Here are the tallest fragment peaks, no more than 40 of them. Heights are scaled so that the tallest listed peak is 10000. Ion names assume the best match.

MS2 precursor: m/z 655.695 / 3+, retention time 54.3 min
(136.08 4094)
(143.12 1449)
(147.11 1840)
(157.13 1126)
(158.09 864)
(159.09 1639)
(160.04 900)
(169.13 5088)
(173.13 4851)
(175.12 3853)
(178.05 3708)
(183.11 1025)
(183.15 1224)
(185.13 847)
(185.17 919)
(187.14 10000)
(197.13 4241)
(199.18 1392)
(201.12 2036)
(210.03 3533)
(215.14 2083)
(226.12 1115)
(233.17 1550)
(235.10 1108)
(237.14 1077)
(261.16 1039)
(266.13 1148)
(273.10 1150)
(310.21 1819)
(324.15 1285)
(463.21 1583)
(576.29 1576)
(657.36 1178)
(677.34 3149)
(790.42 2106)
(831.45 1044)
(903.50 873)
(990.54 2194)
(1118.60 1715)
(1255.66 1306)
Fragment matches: [(175.12, "y1"), (463.21, "y3"), (576.29, "y4"), (677.34, "y5"), (790.42, "y6"), (903.50, "y7"), (990.54, "y8"), (1118.60, "y9"), (1255.66, "y10"), (215.14, "b2"), (158.09, "y1-NH3"), (197.13, "b2-H2O"), (187.14, "a2"), (173.13, "int SL-CO"), (183.11, "int SL-H2O"), (201.12, "int SL"), (266.13, "int HQ"), (310.21, "int LPV"), (324.15, "int WH"), (159.09, "immonium W")]
Best match: TLPVLWHQSLLTLC[Carbamidomethyl]QR (prob. 0.99)
Calculated monoisotopic mass: 1964.0666 Da | Intensity explained: 58% | Cleavages seen: 10 of 15 | Observed mass: 1964.063 Da | Order taken from the database: T1-L2, P3-W6, C14-Q15

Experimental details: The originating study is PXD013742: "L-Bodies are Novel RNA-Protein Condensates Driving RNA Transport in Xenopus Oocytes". Source species: Xenopus laevis. The digestion used trypsin. The measurements were made on Q Exactive.